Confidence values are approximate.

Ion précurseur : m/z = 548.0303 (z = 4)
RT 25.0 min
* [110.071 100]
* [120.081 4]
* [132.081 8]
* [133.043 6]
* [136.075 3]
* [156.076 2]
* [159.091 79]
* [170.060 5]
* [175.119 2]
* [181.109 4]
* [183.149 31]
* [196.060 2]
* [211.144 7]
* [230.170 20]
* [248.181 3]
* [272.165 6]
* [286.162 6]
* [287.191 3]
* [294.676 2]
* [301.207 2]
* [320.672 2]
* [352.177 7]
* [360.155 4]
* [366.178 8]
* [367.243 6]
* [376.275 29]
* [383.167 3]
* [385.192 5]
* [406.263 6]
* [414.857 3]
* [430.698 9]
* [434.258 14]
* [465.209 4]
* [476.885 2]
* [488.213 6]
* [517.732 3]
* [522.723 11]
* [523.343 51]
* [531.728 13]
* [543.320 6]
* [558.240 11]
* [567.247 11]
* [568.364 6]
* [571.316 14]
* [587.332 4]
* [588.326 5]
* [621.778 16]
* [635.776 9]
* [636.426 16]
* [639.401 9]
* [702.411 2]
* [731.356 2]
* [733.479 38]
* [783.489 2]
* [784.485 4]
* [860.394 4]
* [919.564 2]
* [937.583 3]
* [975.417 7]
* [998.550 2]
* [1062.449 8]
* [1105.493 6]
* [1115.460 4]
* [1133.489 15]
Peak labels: 376.275 (y1+); 523.343 (y2+); 636.426 (y3+); 733.479 (y4+); 367.243 (y4++); 919.564 (y5+); 287.191 (b1+); 434.258 (b2+); 571.316 (b3+); 286.162 (b3++); 366.178 (b4++); 860.394 (b5+); 430.698 (b5++); 975.417 (b6+); 488.213 (b6++); 1062.449 (b7+); 531.728 (b7++); 1133.489 (b8+); 567.247 (b8++); 635.776 (b9++); 522.723 (b7-H2O++); 558.240 (b8-H2O++); 406.263 (a2+); 543.320 (a3+); 1105.493 (a8+); 183.149 (int(PI-CO)); 211.144 (int(PI)); 110.071 (immonium H); 120.081 (immonium F); 133.043 (immonium C(cam)); 159.091 (immonium W); 230.170 (tag ion)
Match: (+229.16)-GFHC(+57.02)EN(+0.98)SAHWPIFK(+229.16), 0.99
Theoretical neutral mass: 2188.0930 Da; Mass error: -0.4 ppm; Source protein: Eukaryotic translation initiation factor 3 subunit B (EIF3B, A0A8V0ZC55); Residues: 401-414; Organism: Gallus gallus; Observed mass: 2188.092 Da; Order not fixed by the main ion series: none

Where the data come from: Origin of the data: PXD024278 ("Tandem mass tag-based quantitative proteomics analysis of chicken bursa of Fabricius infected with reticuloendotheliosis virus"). The sample is from Gallus gallus. Sample details: strain: specific-pathogen-free chicken; material: bursa of Fabricius; fraction: 5. Peptides were produced with trypsin as the protease. Instrument used: Q Exactive Plus. Fragmentation used: HCD.